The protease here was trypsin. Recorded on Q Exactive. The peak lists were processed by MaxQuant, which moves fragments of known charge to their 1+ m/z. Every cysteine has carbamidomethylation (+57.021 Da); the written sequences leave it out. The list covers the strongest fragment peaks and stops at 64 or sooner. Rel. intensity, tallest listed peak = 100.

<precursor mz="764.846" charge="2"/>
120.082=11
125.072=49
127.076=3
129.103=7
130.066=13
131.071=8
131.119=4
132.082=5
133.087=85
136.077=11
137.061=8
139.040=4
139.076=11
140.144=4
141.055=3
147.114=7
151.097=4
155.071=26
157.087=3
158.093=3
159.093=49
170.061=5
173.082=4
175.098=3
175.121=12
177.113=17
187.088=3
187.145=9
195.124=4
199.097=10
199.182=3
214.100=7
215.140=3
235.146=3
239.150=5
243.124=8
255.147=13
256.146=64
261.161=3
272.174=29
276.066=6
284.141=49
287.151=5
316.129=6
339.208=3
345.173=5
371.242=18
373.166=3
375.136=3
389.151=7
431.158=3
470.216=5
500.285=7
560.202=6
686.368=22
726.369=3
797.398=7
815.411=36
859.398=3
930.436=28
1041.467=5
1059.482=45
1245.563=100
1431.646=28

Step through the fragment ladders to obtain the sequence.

The precursor appears at m/z 764.846 with charge 2+; its neutral mass is 1527.677 Da.

y ladder from the C-terminus, baseline water + proton = 19.018:
y1 175.121: +156.103 = R
y2 272.174: +97.053 = P
y3 371.242: +99.068 = V
y4 500.285: +129.043 = E
y5 686.368: +186.083 = W
y6 815.411: +129.043 = E
y7 930.436: +115.025 = D
y8 1059.482: +129.046 = E
y9 1245.563: +186.081 = W
y10 1431.646: +186.083 = W
Intact peptide (MH+) less the final y ion: 97.04 = P

Sequence matched: PWWEDEWEVPR (theoretical mass 1527.678 Da).

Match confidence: 99%
Peaks accounted for:
175.121 → y1
272.174 → y2
371.242 → y3
500.285 → y4
686.368 → y5
815.411 → y6
930.436 → y7
1059.482 → y8
1245.563 → y9
1431.646 → y10
284.141 → b2
158.093 → y1-NH3
255.147 → y2-NH3
797.398 → y6-H2O
1041.467 → y8-H2O
256.146 → a2
316.129 → WE internal
345.173 → WW-CO internal
373.166 → WW internal
431.158 → WED internal
560.202 → WEDE internal
159.093 → imm(W)